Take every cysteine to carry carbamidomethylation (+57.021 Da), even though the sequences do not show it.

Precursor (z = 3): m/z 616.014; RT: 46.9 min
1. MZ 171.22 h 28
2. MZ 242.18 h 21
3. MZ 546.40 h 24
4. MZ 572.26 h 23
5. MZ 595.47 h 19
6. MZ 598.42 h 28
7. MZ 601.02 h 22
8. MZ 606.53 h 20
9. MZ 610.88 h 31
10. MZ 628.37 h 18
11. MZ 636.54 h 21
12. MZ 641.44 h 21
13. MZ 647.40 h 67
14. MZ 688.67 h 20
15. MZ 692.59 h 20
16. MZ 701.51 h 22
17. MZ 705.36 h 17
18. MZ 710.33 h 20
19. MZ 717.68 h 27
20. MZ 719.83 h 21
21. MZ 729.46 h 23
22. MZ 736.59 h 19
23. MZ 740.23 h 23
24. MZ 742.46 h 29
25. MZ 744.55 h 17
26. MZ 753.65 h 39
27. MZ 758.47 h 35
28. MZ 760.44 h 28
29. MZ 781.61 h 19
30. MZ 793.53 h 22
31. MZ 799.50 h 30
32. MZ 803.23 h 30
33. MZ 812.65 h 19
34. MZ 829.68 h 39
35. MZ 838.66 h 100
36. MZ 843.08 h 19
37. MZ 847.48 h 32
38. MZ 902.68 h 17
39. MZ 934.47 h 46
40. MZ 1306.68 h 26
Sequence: AVAVAKTGTISSISDLQGK
Estimated probability: 99%
Modified residues: none
Formula: C79H140N22O28
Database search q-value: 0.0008
Measured neutral mass: 1845.020 Da
Residues whose order the peaks leave open: A1-V2, A5-K6, G8-T9, S14-D15, L16-K19
Assigned peaks:
| m/z | ion |
|---|---|
| 171.22 | b2 |
| 242.18 | b3 |
| 641.44 | b7 |
| 647.40 | y6 |
| 692.59 | b15-H2O++ |
| 701.51 | b15++ |
| 742.46 | y7-H2O |
| 744.55 | y15-H2O++ |
| 753.65 | y15++ |
| 760.44 | y7 |
| 799.50 | b9 |
| 803.23 | y16++ |
| 829.68 | y17-H2O++ |
| 838.66 | y17++ |
| 847.48 | y8 |
| 934.47 | y9 |
| 1306.68 | y13 |

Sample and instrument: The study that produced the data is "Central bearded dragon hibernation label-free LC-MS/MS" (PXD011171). The material is from Pogona vitticeps. The protein sample was treated with trypsin for digestion. Spectra from Orbitrap Fusion Lumos. Fragment masses are of low resolution, good to about 0.5 m/z.